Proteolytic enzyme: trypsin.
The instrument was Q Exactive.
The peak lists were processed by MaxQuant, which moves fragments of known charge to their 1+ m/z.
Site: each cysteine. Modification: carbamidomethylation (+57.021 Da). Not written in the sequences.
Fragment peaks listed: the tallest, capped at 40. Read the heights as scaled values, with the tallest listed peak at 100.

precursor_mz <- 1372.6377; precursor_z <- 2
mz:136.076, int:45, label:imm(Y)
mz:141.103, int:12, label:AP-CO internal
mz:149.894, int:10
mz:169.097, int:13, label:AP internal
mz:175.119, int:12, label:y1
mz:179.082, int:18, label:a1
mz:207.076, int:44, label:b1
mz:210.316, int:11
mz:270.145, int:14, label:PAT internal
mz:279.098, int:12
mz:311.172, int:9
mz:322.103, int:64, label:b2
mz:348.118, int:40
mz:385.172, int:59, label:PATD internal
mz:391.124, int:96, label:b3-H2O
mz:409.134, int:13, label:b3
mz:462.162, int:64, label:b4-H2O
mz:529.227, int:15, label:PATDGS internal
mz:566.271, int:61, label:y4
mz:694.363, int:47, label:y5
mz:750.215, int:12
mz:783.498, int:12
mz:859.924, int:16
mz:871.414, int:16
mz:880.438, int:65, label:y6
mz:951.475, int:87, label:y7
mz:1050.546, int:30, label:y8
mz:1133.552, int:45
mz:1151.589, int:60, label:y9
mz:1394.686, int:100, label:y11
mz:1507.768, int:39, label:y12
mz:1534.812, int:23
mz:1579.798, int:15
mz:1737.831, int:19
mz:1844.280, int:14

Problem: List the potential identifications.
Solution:
* [+43.0058]-YDSAPATDGSGTALGWTVAWKNNYR, probability 90%

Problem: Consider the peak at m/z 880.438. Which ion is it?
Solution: mz=880.438; ion=y6; description=the last 6 residues (WKNNYR), charge 1+